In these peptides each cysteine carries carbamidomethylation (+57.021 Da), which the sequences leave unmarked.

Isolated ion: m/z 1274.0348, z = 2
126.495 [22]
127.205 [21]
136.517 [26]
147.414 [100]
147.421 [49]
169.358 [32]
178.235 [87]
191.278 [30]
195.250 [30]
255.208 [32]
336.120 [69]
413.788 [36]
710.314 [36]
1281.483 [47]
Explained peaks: 336.12 (b3), 1281.48 (y10)
Hits:
1. DYGLQQEFATLDGECHEYEDK [0.60]
Measured neutral mass: 2546.055 Da

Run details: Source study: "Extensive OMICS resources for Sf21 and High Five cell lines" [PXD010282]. Species listed for the study: Spodoptera frugiperda and Trichoplusia ni. The peptides come from proteins digested with trypsin. Fragments with a clear isotope pattern were recalculated as singly charged ions.